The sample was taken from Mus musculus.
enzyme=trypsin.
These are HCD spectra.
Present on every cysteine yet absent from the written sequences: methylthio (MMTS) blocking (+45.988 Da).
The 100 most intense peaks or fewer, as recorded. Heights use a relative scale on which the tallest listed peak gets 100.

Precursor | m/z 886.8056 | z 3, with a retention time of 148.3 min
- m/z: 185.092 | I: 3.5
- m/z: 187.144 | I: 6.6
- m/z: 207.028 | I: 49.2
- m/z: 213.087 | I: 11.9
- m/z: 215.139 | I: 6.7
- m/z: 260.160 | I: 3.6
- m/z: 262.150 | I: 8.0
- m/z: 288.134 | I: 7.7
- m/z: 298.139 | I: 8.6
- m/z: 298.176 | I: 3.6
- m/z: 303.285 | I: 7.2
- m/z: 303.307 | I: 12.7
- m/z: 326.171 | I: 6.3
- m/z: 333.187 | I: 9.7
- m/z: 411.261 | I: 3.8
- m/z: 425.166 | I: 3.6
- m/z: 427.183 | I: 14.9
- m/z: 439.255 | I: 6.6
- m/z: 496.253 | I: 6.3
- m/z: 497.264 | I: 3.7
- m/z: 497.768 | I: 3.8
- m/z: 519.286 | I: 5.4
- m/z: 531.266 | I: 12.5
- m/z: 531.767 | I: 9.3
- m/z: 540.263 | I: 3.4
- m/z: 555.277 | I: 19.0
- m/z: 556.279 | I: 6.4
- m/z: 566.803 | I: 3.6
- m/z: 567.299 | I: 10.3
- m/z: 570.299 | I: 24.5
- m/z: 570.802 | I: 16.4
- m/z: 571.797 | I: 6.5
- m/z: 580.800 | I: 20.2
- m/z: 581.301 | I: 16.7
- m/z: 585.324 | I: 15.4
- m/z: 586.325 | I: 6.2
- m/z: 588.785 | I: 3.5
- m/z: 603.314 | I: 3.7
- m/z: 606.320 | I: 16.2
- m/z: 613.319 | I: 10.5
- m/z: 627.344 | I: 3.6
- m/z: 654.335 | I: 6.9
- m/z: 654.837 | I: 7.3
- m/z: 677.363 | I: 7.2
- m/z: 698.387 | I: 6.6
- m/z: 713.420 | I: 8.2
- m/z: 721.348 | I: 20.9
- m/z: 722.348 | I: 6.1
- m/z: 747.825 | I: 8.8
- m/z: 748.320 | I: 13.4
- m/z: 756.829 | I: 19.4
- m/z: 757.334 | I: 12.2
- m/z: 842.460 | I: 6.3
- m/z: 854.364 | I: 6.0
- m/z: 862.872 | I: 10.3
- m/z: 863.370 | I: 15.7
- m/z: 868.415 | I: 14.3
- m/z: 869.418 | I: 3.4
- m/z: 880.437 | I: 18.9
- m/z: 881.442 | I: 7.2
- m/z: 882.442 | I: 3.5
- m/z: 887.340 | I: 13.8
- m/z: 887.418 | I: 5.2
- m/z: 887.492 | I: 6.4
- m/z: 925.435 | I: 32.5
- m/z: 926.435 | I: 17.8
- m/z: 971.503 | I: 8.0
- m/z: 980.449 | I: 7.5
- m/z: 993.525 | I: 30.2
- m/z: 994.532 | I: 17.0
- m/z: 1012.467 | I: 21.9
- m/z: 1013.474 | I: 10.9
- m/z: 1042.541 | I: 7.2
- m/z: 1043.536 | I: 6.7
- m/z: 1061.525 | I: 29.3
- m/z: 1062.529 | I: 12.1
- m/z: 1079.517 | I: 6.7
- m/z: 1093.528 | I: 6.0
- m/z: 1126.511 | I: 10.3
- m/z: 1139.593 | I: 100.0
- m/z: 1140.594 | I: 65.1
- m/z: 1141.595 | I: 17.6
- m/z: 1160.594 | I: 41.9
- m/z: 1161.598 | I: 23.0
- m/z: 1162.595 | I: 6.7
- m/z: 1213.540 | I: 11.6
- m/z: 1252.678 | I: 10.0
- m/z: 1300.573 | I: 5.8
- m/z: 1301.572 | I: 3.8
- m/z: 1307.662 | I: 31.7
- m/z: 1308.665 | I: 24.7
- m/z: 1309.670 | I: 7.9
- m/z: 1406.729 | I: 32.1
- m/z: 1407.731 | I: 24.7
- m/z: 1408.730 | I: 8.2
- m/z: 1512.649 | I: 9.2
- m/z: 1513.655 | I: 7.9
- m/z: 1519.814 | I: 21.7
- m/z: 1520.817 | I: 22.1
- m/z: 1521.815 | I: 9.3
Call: TILPHDPTADVFVIPAEEKPVEIQ
Est. probability: 99%
Lower-ranked matches: nothing close
Modified residues: none | Molecular formula: C122H192N28O38 | Monoisotopic mass: 2657.3952 Da | Precursor error: -0.1 ppm | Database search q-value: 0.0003 | Species: Mus musculus | Specificity: one end was not made by the enzyme | Order not fixed by the main ion series: T1-I2, L3-D6, P7-D10, P20-E22, I23-Q24
Identified fragments: 260.16 y2, 585.32 y5, 713.42 y6, 842.46 y7, 971.50 y8, 1042.54 y9, 1139.59 y10, 570.30 y10^2, 1252.68 y11, 215.14 b2, 677.36 b6, 1061.53 b10, 531.27 b10^2, 1160.59 b11, 580.80 b11^2, 1307.66 b12, 654.34 b12^2, 1406.73 b13, 1519.81 b14, 571.80 b11-H2O^2, 187.14 a2, 185.09 int(DP-CO), 213.09 int(DP), 298.14 int(PAE), 326.17 int(PVE), 427.18 int(PAEE), 439.26 int(PVEI), 555.28 int(PAEEK), 531.77 b10^2 iso1, 556.28 int(PAEEK) iso1, 570.80 y10^2 iso1, 581.30 b11^2 iso1, 586.33 y5 iso1, 654.84 b12^2 iso1, 1043.54 y9 iso1, 1062.53 b10 iso1, 1140.59 y10 iso1, 1141.60 y10 iso2, 1161.60 b11 iso1, 1162.60 b11 iso2, 1308.67 b12 iso1, 1309.67 b12 iso2, 1407.73 b13 iso1, 1408.73 b13 iso2, 1520.82 b14 iso1, 1521.82 b14 iso2